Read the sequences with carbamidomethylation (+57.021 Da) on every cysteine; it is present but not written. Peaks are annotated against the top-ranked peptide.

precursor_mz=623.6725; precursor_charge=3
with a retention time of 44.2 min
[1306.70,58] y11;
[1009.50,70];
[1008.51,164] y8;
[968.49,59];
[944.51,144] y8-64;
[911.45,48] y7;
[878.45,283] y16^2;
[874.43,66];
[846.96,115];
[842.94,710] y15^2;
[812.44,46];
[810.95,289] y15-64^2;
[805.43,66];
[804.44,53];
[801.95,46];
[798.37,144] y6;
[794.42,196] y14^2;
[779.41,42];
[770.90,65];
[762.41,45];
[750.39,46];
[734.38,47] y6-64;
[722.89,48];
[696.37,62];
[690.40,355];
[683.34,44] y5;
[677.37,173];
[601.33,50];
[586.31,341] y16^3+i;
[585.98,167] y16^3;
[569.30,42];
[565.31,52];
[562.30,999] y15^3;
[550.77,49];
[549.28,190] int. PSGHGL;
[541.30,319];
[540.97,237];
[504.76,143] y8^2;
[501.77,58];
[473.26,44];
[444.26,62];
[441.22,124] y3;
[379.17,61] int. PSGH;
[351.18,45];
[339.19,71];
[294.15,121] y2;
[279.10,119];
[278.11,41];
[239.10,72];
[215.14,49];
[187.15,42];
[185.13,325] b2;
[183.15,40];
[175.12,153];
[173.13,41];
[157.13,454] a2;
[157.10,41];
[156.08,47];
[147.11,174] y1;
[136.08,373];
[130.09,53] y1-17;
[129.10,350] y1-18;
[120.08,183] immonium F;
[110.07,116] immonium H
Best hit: IAPSGHGLKPLDIEFM(ox)K
Posterior probability: 99%
Could also be: none close
Calculated mass: 1867.9866 Da
Error: +4.8 ppm
Bond coverage: 11 of 16
Source protein: Septin-7 (SEPTIN7, Q16181)
Taxon: Homo sapiens
Measured neutral mass: 1867.996 Da
Order taken from the database: S4-H6, G7-K9, I13-E14

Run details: The sample derives from Homo sapiens. Note that fragmentation was by HCD.